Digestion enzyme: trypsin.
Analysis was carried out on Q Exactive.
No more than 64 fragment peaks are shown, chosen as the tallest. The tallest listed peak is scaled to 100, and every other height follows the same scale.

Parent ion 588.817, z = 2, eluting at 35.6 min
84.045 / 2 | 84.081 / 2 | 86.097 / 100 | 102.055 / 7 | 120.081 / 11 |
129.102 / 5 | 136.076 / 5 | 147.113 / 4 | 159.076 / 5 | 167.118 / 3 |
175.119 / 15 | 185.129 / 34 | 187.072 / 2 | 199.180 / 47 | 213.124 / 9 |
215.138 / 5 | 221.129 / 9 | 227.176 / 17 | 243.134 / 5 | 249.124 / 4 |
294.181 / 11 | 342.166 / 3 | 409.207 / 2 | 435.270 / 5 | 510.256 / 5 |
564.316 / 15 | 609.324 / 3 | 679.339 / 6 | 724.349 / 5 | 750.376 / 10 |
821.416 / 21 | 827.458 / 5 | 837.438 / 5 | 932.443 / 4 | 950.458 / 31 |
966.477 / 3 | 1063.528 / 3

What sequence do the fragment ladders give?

With m/z 588.817 and charge 2+, the precursor has a neutral mass of 1175.619 Da.

y series (read from the C-terminus; start 19.018, water plus a proton):
y1 175.119: +156.101 = R
y3 435.270: +260.151 = a mass that would fit F + L/I
y4 564.316: +129.046 = E
y5 679.339: +115.023 = D
y6 750.376: +71.037 = A
y7 821.416: +71.040 = A
y8 950.458: +129.042 = E
y9 1063.528: +113.070 = L/I
What remains between the final y ion and the whole peptide (MH+)? 113.10 = L/I

So far the sequence reads LLEAADE<gap 260.151>R, with masses in place of the unread parts. L is written for L/I.

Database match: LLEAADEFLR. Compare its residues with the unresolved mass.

- FL: calculated 260.152, observed 260.151
Peptide mass: 1175.619 Da (calculated).

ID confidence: firm
Marked peaks: 84.045 immonium E-H2O, 86.097 immonium L/I, 102.055 immonium E, 120.081 immonium F, 159.076 internal AD-CO, 175.119 y1, 187.072 internal AD, 199.180 a2, 215.138 internal LE-CO, 227.176 b2, 243.134 internal LE, 435.270 y3, 564.316 y4, 679.339 y5, 724.349 b7-H2O, 750.376 y6, 821.416 y7, 932.443 y8-H2O, 950.458 y8, 1063.528 y9